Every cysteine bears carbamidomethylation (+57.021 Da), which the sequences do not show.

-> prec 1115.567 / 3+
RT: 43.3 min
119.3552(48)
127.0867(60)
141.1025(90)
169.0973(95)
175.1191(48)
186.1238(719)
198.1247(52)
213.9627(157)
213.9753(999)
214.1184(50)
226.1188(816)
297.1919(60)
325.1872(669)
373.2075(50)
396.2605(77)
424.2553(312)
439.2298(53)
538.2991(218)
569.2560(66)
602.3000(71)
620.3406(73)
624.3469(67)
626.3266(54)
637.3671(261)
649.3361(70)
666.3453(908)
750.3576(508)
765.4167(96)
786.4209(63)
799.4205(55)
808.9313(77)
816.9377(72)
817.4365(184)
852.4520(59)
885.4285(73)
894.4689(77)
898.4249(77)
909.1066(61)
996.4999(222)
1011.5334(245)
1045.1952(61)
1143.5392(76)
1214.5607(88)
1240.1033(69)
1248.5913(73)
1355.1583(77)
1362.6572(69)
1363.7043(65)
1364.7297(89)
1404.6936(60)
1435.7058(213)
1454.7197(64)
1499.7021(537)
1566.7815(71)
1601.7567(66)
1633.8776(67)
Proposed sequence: NVPQVVNVQELKNNPATPSTAM(ox)GSSVPYSTAK (90%)
Mods: oxidation on M22 | Calculated monoisotopic mass: 3343.6718 Da | Intensity explained: 52% | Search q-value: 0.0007 | Protein match: Nuclear pore complex protein Nup214 (NUP214, P35658) | Protein's organism: Homo sapiens | Measured neutral mass: 3343.679 Da | Order not fixed by the main ion series: N1-V2, P3-Q4, N7-T17, P18-T20, G23-S24, P27-K32
Labelled peaks:
| m/z | ion |
|---|---|
| 666.3453 | y6 |
| 765.4167 | y7 |
| 852.4520 | y8 |
| 996.4999 | y10 |
| 1143.5392 | y11 |
| 1214.5607 | y12 |
| 1499.7021 | y15 |
| 750.3576 | y15++ |
| 214.1184 | b2 |
| 439.2298 | b4 |
| 538.2991 | b5 |
| 637.3671 | b6 |
| 1435.7058 | y15-CH4SO |
| 620.3406 | b6-NH3 |
| 186.1238 | a2 |
| 325.1872 | VPQ internal |
| 424.2553 | VPQV internal |

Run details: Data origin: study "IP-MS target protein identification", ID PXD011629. The sample: material: SDS-PAGE gel band of immunoprecipitate; treatment: immunoprecipitation with monoclonal antibody; extract: antibody pull-down, in-gel digest. The digest was prepared with trypsin. Fragmentation method: HCD.